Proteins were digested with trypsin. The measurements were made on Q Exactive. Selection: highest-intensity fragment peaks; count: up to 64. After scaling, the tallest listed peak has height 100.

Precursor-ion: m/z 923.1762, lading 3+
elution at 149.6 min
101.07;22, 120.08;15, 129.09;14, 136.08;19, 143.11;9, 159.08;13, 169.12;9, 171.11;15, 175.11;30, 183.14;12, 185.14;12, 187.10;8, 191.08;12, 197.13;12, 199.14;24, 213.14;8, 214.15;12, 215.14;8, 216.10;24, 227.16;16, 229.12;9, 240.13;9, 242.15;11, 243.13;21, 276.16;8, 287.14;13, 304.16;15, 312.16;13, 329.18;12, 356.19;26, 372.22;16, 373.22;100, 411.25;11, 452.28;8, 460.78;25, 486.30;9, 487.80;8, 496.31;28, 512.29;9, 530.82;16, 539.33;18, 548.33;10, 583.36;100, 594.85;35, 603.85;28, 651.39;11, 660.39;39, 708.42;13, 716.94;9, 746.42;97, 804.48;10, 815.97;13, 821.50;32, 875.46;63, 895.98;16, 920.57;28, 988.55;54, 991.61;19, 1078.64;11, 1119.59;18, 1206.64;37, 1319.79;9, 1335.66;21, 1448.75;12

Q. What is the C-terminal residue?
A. R, arginine.

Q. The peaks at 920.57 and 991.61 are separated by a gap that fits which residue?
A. A gap of 71.04 fits alanine (A), residue mass 71.04.

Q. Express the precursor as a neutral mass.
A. Result 2766.507 Da; calc: (m/z − 1.00728) × 3.

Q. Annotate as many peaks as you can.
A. y3+ 373.22, y4+ 486.30, y5+ 583.36, y6+ 746.42, y7+ 875.46, y8+ 988.55, y9+ 1119.59, y11+ 1335.66, y12+ 1448.75, b2+ 242.15, b3+ 356.19, b4+ 512.29, b6+ 708.42, b7+ 821.50, b7++ 411.25, b8+ 920.57, b9+ 991.61, b9++ 496.31, b10+ 1078.64, b11++ 603.85, b12+ 1319.79, b12++ 660.39, b13++ 716.94, b7-NH3+ 804.48, b8-NH3++ 452.28, b9-NH3++ 487.80, b10-H2O++ 530.82, b11-H2O++ 594.85, b12-H2O++ 651.39, b15-H2O++ 815.97, a1+ 101.07, internal PV 197.13, internal LE 243.13, internal ASQ 287.14, immonium Y 136.08

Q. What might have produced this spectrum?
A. QLNRPVIVASQLLESMIEYPIPTR
Probability: 0.99
Other candidates: -

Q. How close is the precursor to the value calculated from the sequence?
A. The mass error is -1.2 ppm, as the calculated m/z is 923.1774.